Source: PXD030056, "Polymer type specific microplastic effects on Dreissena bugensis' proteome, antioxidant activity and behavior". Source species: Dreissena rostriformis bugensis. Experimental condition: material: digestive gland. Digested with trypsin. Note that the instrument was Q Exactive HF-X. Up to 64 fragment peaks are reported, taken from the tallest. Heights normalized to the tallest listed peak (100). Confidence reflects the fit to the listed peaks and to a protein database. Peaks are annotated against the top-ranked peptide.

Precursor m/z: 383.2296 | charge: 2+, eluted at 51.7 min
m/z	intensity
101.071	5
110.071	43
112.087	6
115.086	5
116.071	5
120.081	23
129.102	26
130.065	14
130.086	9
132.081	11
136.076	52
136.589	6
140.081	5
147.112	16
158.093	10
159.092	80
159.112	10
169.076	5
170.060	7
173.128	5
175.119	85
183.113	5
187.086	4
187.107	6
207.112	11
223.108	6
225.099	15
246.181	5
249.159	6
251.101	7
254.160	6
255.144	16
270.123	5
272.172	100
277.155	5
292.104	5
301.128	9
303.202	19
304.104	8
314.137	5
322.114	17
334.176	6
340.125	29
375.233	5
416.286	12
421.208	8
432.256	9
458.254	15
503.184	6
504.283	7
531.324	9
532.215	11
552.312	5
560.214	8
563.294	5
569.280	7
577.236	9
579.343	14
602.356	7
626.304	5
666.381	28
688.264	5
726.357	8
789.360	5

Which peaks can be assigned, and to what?
129.102 → y1-H2O
130.086 → y1-NH3
136.076 → imm Y
147.112 → y1
159.112 → a2
187.107 → b2
246.181 → y2
303.202 → y3
416.286 → y4
579.343 → y5
666.381 → y6

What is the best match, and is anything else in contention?
VSYIGVK - 99%

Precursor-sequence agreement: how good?
+1.8 ppm, based on a calculated m/z of 383.2289.

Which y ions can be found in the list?
y1, y2, y3, y4, y5 and y6.

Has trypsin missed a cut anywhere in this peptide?
No missed cleavages.